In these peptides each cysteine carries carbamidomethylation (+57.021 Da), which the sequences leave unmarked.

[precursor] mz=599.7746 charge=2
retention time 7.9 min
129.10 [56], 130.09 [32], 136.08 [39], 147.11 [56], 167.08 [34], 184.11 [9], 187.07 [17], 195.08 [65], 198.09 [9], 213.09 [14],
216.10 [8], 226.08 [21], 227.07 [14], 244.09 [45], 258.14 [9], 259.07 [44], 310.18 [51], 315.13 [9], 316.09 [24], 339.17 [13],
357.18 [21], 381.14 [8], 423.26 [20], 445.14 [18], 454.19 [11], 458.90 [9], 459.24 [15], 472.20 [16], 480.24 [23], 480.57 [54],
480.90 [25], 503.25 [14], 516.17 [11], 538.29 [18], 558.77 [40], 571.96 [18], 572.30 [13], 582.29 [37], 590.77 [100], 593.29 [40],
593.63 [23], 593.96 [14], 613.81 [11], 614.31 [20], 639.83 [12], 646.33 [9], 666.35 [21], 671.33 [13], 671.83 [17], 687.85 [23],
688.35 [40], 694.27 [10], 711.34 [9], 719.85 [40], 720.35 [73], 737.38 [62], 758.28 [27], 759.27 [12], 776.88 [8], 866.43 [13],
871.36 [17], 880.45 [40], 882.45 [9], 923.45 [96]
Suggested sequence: QM(ox)GEAQDIYK
Confidence in the match: high, 99%
Modifications: oxidation on M2 | Formula: C50H79N13O19S | Monoisotopic mass: 1197.5336 Da | Backbone bonds with an ion: 8 of 9 | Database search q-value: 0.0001 | Measured neutral mass: 1197.535 Da | Residues whose order the peaks leave open: Q1-M2
Identified fragments: y1-18 129.10 | y1-17 130.09 | immonium Y 136.08 | y1 147.11 | GE internal 187.07 | QD-28 internal 216.10 | QD internal 244.09 | b2-17 259.07 | y2 310.18 | AQD internal 315.13 | b3-17 316.09 | QDI internal 357.18 | y3 423.26 | b4-17 445.14 | b5-17 516.17 | y4 538.29 | p-18^2 590.77 | y5 666.35 | y6-17 720.35 | y6 737.38 | b7-18 758.28 | y7 866.43 | b8-18 871.36 | y8 923.45

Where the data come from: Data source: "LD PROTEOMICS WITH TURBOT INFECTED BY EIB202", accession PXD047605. Sample origin: Scophthalmus maximus. Recorded for this sample: material: liver lipid droplets; time: 48 hours post-injection; treatment: PBS injection (control). Proteins were subjected to digestion with trypsin. The mass spectrometer used was Q Exactive HF, with HCD as the fragmentation method.